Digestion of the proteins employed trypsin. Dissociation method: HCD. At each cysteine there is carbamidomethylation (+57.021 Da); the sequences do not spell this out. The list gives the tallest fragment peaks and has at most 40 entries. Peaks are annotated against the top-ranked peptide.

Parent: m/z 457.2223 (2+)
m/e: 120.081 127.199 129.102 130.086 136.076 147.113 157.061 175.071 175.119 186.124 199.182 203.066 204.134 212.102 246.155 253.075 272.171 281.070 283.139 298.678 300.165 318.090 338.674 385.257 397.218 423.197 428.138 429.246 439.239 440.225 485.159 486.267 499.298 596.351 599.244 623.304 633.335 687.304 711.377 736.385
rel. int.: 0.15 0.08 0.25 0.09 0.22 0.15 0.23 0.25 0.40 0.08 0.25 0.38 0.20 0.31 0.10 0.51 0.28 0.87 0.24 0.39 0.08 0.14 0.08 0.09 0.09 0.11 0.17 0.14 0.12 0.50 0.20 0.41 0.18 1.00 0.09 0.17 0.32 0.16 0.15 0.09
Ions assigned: 596.351 [y5], 175.119 [y1], 298.678 [y5(2+)], 203.066 [b2], 272.171 [y2], 175.071 [a2], 499.298 [y4], 711.377 [y6], 318.090 [b3], 385.257 [y3]
Peptide call: SDDPNLPR
Match probability: 0.99
PTMs: none
Monoisotopic mass: 912.4301 Da
Precursor mass error: -0.1 ppm
Matched intensity: 34%
Cleavages seen: 6 of 7
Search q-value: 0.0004
Precursor neutral mass: 912.430 Da
Specificity: one end was not made by the enzyme
Residues the ladder does not order: S1-D2